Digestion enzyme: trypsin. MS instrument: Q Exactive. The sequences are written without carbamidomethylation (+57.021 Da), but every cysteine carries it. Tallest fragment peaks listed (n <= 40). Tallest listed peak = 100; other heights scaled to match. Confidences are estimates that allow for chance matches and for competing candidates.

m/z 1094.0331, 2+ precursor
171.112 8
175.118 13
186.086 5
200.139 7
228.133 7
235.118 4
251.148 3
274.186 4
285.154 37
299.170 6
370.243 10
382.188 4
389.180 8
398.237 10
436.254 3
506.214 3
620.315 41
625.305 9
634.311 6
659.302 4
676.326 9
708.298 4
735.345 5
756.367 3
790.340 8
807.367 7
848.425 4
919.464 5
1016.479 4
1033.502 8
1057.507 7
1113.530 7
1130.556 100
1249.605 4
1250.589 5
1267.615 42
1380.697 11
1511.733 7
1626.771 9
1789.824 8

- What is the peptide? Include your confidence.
  VANLYDMIHPNALDNMTVR
Confidence: 99%

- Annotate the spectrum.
  175.118 -> y1; 274.186 -> y2; 620.315 -> y5; 735.345 -> y6; 848.425 -> y7; 919.464 -> y8; 1033.502 -> y9; 1130.556 -> y10; 1267.615 -> y11; 634.311 -> y11^2+; 1380.697 -> y12; 1511.733 -> y13; 756.367 -> y13^2+; 1626.771 -> y14; 1789.824 -> y15; 171.112 -> b2; 285.154 -> b3; 398.237 -> b4; 676.326 -> b6; 807.367 -> b7; 1057.507 -> b9; 1016.479 -> y9-NH3; 1113.530 -> y10-NH3; 1249.605 -> y11-H2O; 625.305 -> y11-H2O^2+; 659.302 -> b6-NH3; 790.340 -> b7-NH3; 1250.589 -> b11-H2O; 370.243 -> a4; 186.086 -> internal AN; 200.139 -> internal NL-CO; 228.133 -> internal NL; 235.118 -> internal HP; 251.148 -> internal IH; 299.170 -> internal ANL; 382.188 -> internal MIH